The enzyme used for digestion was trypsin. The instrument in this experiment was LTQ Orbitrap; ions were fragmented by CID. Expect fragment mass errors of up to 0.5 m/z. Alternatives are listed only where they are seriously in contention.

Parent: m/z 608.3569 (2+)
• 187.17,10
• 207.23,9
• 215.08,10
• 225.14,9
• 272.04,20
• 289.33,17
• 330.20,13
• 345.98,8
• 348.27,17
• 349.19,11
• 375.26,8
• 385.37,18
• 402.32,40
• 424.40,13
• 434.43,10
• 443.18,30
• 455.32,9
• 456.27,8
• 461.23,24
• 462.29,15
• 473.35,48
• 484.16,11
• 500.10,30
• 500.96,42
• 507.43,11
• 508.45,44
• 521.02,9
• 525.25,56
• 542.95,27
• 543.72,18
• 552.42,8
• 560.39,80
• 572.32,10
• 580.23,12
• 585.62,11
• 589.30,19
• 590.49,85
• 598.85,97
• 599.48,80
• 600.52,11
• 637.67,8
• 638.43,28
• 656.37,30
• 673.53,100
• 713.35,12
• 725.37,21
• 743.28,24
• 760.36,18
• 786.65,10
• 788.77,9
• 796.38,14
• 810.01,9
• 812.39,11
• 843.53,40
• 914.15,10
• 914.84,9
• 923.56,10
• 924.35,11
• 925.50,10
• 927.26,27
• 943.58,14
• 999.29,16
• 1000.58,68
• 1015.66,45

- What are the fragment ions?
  [(289.33, "y(2) +NR"), (402.32, "y(3) +L"), (473.35, "y(4) +A"), (560.39, "y(5) +S"), (673.53, "y(6) +I"), (786.65, "y(7) +I"), (843.53, "y(8) +G"), (1015.66, "y(10) +TA"), (508.45, "y(10)++"), (656.37, "b(7)"), (743.28, "b(8) +S"), (455.32, "y(4)-H2O"), (525.25, "b(6)-H2O"), (638.43, "b(7)-H2O"), (725.37, "b(8)-H2O"), (599.48, "parent-H2O++")]

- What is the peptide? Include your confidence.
  TVTAGIISALNR
Assignment confidence: 0.99

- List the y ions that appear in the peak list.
  y2, y3, y4, y5, y6, y7, y8 and y10.

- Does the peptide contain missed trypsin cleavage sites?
  No missed cleavages.

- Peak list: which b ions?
  b7 and b8.